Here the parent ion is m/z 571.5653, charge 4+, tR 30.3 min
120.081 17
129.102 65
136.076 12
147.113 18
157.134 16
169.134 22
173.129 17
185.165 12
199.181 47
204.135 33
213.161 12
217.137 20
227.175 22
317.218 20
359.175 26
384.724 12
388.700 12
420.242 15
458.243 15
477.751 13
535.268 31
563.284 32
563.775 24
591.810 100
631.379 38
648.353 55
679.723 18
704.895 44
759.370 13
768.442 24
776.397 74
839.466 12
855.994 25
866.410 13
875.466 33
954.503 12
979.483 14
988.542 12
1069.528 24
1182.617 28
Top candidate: IADKYNAVLILDDAHGTGVLGK
Confidence: very strong
Molecular formula: C102H167N27O32
Monoisotopic mass: 2282.2270 Da
Share of listed intensity explained: 77%
Bonds covered: 12 of 21
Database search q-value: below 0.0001
Protein match: 8-amino-7-oxononanoate synthase (bioF, Q6LWY0)
Protein's organism: Methanococcus maripaludis
Measured neutral mass: 2282.232 Da
Marked peaks: y1-H2O 129.102, imm(Y) 136.076, y1 147.113, a2 157.134, internal VL-CO 185.165, internal LI-CO 199.181, y2 204.135, internal VL 213.161, internal LI 227.175, y3 317.218, y8++ 384.724, b7++ 388.700, y9++ 420.242, y10++ 477.751, y11++ 535.268, y12++ 591.810, y7 631.379, y13++ 648.353, y14++ 704.895, b7-NH3 759.370, y8 768.442, b7 776.397, y9 839.466, b8 875.466, y10 954.503, b9 988.542, y11 1069.528, y12 1182.617

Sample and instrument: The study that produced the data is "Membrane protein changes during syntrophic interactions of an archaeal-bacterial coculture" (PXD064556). The study's record names Nitratidesulfovibrio vulgaris str. Hildenborough and Methanococcus maripaludis S2. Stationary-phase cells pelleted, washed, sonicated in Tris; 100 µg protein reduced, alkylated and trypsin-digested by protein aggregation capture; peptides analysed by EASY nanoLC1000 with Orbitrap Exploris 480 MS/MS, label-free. The protein sample was treated with trypsin for digestion. Fragmentation was carried out by HCD, with Orbitrap Exploris 480 as the instrument.